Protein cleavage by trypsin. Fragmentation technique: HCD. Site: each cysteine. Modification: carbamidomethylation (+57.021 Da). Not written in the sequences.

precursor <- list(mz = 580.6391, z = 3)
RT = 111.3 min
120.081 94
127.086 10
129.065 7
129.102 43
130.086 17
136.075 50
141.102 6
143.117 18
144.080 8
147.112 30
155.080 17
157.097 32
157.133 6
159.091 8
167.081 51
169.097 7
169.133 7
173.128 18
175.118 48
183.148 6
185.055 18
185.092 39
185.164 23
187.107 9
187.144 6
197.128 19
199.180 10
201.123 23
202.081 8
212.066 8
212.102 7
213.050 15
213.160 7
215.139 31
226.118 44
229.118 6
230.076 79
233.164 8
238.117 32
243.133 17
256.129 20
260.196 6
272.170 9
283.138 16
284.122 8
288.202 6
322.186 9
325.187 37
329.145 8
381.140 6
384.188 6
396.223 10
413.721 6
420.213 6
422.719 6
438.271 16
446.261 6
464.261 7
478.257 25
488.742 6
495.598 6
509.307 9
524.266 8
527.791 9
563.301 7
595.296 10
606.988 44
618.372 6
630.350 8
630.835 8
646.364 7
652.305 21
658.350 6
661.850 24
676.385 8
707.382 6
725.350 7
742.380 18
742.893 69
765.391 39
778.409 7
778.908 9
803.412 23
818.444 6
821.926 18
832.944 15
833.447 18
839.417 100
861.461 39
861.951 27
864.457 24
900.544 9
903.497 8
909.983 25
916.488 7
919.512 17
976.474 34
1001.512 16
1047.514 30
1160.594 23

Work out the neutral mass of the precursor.
1738.895 Da, found by subtracting 1.00728 from the m/z and multiplying the difference by 3.

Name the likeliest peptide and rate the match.
- PSAPQVLAHPFFWSR (very high, 99%)

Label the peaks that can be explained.
120.081  immonium F
157.097  a2+
159.091  immonium W
167.081  b2-H2O+
175.118  y1+
185.092  b2+
238.117  b3-H2O+
256.129  b3+
322.186  internal LAH
325.187  internal PQV
384.188  internal SAPQ
396.223  internal APQV
420.213  y6++
438.271  internal PQVL
488.742  y7++
495.598  y12+++
509.307  internal PQVLA
524.266  y8++
595.296  y4+
646.364  internal PQVLAH
742.893  y12++
778.409  y13++
778.908  y13++ isotope
821.926  y14++
839.417  y6+
976.474  y7+
1047.514  y8+
1160.594  y9+